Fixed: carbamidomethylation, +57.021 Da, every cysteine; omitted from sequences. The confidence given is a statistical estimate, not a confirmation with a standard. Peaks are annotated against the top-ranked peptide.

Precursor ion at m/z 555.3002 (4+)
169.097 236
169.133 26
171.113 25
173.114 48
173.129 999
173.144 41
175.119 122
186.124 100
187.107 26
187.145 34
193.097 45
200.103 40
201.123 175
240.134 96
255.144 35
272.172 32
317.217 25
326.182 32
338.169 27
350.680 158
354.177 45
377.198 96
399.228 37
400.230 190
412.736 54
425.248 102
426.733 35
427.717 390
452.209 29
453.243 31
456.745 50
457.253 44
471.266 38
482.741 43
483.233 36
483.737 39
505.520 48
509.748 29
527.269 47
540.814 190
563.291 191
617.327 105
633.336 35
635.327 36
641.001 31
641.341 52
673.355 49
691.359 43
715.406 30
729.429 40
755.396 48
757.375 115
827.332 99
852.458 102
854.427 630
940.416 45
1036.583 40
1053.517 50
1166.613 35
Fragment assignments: [(169.097, "internal PA"), (173.129, "a2"), (175.119, "y1"), (186.124, "internal GK"), (200.103, "internal AQ"), (201.123, "b2"), (240.134, "internal PAA"), (255.144, "y2-NH3"), (272.172, "y2"), (326.182, "y3-NH3"), (350.680, "y6²⁺"), (354.177, "internal AQPG"), (400.230, "y4"), (427.717, "y8²⁺"), (453.243, "internal PAAGGV"), (483.233, "y9-NH3²⁺"), (483.737, "y9-NH3²⁺ iso1"), (527.269, "y10²⁺"), (563.291, "y5"), (617.327, "y19³⁺"), (633.336, "y12²⁺"), (641.001, "y20³⁺"), (641.341, "y20³⁺ iso1"), (673.355, "y21³⁺"), (757.375, "y7"), (852.458, "y17-H2O²⁺"), (854.427, "y8"), (1053.517, "y10"), (1166.613, "y11")]
Candidates:
  TVPAAGGVGKDVIAQPGHYGAPR (99%)
Formula: C98H156N30O29; Calculated mass: 2217.1654 Da; Precursor mass error: +2.8 ppm; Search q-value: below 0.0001; Source protein: TolB protein (CCNA_00115, A0A0H3C2S9); Position in protein: 451-473; Organism: Caulobacter vibrioides; Precursor neutral mass: 2217.172 Da; Order not shown by the fragments: T1-V2, A5-D11, A14-Q15, G20-A21

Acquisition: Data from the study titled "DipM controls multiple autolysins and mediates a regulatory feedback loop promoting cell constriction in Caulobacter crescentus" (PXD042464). Organism(s): Caulobacter vibrioides. Sample conditions: strain: NA1000 derivative; material: cells; extract: anti-FLAG co-immunoprecipitation after formaldehyde crosslinking. Cleavage enzyme: trypsin. MS2 spectra: HCD, acquired on Q Exactive Plus.